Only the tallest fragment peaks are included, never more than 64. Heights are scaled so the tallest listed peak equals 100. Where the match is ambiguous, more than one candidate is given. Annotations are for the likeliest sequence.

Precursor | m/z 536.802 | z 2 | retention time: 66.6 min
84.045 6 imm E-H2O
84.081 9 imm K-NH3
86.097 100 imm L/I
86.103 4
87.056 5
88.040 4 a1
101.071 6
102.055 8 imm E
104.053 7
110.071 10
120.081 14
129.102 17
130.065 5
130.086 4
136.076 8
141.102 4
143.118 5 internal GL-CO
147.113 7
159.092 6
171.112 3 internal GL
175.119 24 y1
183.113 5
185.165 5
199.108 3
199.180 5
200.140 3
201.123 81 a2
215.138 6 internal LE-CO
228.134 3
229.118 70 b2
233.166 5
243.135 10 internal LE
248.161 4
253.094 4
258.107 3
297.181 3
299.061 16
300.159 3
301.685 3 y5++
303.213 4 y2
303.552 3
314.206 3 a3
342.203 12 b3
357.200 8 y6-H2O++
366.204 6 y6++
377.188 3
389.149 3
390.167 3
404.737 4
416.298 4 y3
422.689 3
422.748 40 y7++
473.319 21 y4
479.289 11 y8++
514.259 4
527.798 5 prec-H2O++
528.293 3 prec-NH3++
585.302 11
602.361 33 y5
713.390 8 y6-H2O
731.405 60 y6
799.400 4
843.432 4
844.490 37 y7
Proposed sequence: DLLEEGLKR
Estimated confidence: high
Chemical formula: C46H81N13O16
Calculated monoisotopic mass: 1071.5924 Da
Bonds covered: 8 of 8
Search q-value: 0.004
Neutral mass: 1071.589 Da
Peptide ends: one end was not made by the enzyme
Order not fixed by the main ion series: none

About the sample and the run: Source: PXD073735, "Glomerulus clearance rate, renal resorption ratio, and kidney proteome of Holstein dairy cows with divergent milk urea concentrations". The sample was prepared from Bos taurus. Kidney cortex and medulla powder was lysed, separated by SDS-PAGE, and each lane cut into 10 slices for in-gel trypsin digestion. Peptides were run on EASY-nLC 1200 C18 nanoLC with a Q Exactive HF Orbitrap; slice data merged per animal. Conditions of this sample: strain: German Holstein; material: kidney cortex and medulla; medium: total mixed ration, 15% crude protein. Digestion protease: trypsin. Run on Q Exactive HF.